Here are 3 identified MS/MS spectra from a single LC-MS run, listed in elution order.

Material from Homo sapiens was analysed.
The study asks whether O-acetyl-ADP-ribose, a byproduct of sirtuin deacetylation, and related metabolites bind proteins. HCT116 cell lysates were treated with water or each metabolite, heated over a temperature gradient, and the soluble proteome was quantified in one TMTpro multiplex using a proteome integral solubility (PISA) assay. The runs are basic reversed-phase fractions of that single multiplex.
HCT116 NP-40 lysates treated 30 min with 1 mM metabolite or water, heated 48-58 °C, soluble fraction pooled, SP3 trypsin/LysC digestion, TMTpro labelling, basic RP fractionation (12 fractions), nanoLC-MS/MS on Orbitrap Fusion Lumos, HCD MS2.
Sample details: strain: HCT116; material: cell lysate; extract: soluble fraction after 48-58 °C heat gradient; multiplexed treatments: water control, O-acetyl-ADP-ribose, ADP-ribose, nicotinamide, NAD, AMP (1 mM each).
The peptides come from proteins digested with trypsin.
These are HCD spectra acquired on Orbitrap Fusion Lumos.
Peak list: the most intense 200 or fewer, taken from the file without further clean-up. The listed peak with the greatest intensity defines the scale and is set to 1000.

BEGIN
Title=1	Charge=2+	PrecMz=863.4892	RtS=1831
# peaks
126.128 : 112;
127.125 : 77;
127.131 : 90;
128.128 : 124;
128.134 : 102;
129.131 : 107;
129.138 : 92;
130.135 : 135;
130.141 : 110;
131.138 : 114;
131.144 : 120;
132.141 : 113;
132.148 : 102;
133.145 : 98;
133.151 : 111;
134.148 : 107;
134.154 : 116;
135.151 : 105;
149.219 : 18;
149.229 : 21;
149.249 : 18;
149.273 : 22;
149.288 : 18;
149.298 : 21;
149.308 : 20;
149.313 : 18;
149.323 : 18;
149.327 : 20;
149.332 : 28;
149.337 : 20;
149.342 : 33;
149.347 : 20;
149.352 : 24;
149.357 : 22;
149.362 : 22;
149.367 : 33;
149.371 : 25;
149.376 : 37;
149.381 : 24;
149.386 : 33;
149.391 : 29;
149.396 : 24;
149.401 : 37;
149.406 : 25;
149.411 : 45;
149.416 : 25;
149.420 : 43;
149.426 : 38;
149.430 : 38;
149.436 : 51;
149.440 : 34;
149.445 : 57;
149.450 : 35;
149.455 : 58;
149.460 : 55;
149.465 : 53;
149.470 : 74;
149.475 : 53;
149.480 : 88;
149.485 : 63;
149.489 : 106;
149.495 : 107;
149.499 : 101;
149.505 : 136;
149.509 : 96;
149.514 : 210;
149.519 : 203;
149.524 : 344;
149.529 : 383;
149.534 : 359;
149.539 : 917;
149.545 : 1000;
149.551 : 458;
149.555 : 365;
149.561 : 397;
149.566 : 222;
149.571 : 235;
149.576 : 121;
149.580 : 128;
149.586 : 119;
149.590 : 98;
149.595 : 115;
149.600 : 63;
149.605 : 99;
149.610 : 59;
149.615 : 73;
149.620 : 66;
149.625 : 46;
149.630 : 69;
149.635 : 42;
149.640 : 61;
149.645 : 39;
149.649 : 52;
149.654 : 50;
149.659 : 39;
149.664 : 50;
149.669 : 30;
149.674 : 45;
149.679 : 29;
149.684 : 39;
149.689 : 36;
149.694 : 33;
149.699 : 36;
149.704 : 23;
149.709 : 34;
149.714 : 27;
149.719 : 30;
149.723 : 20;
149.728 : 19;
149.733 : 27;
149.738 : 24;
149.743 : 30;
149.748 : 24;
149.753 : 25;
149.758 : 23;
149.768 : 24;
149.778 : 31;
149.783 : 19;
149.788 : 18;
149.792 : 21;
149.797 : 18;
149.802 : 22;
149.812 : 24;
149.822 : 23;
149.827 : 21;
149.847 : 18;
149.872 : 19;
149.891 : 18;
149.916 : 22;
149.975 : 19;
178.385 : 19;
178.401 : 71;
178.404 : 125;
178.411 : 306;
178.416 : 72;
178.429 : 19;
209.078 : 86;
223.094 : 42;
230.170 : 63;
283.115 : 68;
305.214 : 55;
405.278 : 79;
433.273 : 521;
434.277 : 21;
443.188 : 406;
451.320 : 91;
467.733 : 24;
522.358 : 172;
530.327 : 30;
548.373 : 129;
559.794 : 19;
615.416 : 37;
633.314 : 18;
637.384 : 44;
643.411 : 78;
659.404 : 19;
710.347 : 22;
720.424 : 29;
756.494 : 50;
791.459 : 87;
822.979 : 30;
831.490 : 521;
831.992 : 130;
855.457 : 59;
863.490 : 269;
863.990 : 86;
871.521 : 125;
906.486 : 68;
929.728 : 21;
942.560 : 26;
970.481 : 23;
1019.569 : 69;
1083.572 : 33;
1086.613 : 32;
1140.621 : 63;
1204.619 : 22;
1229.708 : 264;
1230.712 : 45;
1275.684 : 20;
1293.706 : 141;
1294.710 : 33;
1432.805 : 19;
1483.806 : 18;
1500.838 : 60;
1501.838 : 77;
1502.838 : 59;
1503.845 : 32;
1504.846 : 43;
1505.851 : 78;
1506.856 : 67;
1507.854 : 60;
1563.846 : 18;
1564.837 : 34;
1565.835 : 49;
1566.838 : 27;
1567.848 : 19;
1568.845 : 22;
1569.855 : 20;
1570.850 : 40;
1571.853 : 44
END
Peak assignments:
y1 451.32
y2 522.36
y3 637.38
y5 855.46
y6 970.48
y7 1083.57
y9 1293.71
b1 433.27
b2 530.33
b3 643.41
b4 756.49
b5 871.52
b6 942.56
b8 1204.62
y4-CH4SO 720.42
y5-CH4SO 791.46
y6-CH4SO 906.49
y7-CH4SO 1019.57
y9-CH4SO 1229.71
y9-H2O 1275.68
b8-CH4SO 1140.62
a1 405.28
a3 615.42
p-CH4SO^2 831.49
p^2 863.49
intact tag 305.21
reporter ion 126.13
reporter ion 127.13
reporter ion 127.13
reporter ion 128.13
reporter ion 128.13
reporter ion 129.13
reporter ion 129.14
reporter ion 130.14
reporter ion 130.14
reporter ion 131.14
reporter ion 131.14
reporter ion 132.14
reporter ion 132.15
reporter ion 133.15
reporter ion 133.15
reporter ion 134.15
reporter ion 134.15
reporter ion 135.15
b1+i 434.28
p-CH4SO^2+i 831.99
p^2+i 863.99
y9-CH4SO+i 1230.71
y9+i 1294.71
Interpretation: [TMTpro]-QPILDAM[Oxidation]DAK[TMTpro] - very likely, 90%
Molecular formula: C63[13C]14H130N14[15N]4O23S | Bonds covered: 9 of 9 | Residues the ladder does not order: none

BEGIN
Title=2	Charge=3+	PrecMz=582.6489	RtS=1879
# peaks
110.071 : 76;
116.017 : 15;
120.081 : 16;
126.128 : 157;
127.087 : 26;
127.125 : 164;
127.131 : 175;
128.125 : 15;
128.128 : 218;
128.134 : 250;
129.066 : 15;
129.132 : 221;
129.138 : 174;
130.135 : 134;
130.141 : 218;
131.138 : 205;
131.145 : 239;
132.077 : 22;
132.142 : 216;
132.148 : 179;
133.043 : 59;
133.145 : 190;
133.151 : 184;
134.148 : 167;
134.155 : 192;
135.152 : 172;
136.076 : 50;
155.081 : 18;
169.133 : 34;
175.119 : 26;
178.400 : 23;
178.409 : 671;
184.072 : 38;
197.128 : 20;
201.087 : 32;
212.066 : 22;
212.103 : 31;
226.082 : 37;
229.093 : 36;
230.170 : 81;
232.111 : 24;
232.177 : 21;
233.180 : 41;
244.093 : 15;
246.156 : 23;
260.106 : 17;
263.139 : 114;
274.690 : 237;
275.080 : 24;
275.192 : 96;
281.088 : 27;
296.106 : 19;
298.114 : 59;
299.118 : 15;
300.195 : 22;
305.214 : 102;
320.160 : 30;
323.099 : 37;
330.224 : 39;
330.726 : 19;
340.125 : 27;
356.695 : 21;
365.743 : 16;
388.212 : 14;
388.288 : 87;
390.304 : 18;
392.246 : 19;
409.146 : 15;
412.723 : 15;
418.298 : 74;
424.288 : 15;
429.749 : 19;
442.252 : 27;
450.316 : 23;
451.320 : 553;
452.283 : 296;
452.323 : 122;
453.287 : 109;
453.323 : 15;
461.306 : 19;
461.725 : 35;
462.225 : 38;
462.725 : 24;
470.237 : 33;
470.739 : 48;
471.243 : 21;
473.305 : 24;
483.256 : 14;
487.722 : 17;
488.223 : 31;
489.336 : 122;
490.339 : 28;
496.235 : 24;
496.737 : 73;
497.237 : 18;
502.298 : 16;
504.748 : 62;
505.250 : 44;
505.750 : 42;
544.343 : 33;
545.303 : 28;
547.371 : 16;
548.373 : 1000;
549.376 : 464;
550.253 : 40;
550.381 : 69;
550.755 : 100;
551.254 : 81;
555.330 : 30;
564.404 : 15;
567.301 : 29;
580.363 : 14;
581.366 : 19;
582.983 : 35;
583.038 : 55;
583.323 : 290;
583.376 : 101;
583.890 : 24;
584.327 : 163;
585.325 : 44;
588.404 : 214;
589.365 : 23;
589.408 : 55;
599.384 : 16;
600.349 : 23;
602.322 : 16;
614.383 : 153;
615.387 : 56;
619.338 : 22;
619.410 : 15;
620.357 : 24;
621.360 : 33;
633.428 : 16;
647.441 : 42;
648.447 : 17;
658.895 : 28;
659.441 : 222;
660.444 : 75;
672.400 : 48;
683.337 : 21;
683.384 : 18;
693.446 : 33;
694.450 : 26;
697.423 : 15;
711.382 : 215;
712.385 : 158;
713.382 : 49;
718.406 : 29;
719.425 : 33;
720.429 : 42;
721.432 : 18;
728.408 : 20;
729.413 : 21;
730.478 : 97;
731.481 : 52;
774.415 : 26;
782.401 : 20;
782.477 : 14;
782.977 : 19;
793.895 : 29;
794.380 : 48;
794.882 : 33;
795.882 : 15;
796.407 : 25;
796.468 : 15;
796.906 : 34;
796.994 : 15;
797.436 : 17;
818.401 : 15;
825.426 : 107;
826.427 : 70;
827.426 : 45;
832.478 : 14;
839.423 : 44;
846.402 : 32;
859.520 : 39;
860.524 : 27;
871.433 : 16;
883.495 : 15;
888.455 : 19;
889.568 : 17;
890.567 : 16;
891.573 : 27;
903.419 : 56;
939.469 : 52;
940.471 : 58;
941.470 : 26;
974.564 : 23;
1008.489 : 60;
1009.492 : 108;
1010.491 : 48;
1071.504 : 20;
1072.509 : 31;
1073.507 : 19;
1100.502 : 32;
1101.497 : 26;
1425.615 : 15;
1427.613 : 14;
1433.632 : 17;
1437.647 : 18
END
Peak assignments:
y1 451.32
y2 548.37
y2^2 274.69
y3 647.44
b1 452.28
b3 711.38
b4 825.43
b5 939.47
a1 424.29
a2 555.33
a3 683.38
a4 797.44
imm. F 120.08
imm. C(cam) 133.04
intact tag 305.21
reporter ion 126.13
reporter ion 127.13
reporter ion 127.13
reporter ion 128.13
reporter ion 128.13
reporter ion 128.13
reporter ion 129.13
reporter ion 129.14
reporter ion 130.14
reporter ion 130.14
reporter ion 131.14
reporter ion 131.15
reporter ion 132.14
reporter ion 132.15
reporter ion 133.15
reporter ion 133.15
reporter ion 134.15
reporter ion 134.16
reporter ion 135.15
y2^2+i 275.19
y1+i 452.32
b1+i 453.29
y1+2i 453.32
y2+i 549.38
y2+2i 550.38
y3+i 648.45
b3+i 712.39
b3+2i 713.38
b4+i 826.43
b4+2i 827.43
b5+i 940.47
b5+2i 941.47
Interpretation: [TMTpro]-FMQNNC[Carbamidomethyl]VPK[TMTpro] - near certain, 99%
Molecular formula: C64[13C]14H126N16[15N]4O20S2 | Bonds covered: 7 of 8 | Residues the ladder does not order: M2-Q3

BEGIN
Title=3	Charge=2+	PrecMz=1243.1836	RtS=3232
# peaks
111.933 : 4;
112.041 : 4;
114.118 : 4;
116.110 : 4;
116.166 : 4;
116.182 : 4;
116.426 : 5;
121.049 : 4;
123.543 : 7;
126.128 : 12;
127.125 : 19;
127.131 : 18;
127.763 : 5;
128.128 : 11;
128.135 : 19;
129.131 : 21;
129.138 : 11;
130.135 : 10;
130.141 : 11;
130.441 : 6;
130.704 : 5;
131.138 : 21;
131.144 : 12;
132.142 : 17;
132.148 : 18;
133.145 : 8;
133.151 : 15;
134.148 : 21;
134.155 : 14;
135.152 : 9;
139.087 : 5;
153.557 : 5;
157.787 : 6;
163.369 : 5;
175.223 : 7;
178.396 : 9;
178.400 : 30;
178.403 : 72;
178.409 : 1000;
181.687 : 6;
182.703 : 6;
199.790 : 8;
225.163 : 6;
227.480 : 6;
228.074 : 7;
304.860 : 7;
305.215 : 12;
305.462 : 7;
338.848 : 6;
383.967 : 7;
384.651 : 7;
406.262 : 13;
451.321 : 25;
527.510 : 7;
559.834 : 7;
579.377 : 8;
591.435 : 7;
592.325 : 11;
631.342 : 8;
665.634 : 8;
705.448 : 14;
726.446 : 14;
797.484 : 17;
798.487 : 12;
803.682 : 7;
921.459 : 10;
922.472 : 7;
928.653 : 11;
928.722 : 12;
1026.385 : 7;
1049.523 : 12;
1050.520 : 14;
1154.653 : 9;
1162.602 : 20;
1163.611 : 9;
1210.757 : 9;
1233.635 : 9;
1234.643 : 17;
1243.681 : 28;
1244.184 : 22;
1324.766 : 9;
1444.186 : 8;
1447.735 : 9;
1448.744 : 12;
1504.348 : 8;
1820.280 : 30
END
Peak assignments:
y1 451.32
y2 579.38
y3 726.45
y4 797.48
b1 406.26
b3 592.33
b6 921.46
b7 1049.52
b8 1162.60
b9 1233.64
b11 1447.74
intact tag 305.22
reporter ion 126.13
reporter ion 127.13
reporter ion 127.13
reporter ion 128.13
reporter ion 128.14
reporter ion 129.13
reporter ion 129.14
reporter ion 130.14
reporter ion 130.14
reporter ion 131.14
reporter ion 131.14
reporter ion 132.14
reporter ion 132.15
reporter ion 133.15
reporter ion 133.15
reporter ion 134.15
reporter ion 134.16
reporter ion 135.15
y4+i 798.49
b7+i 1050.52
b8+i 1163.61
b11+i 1448.74
Interpretation: [TMTpro]-TGESQNQLAVDQIAFQK[TMTpro] - very likely, 90%
Molecular formula: C96[13C]14H179N25[15N]4O35 | Bonds covered: 11 of 16 | Residues the ladder does not order: G2-E3, S4-N6, V10-D11, Q12-I13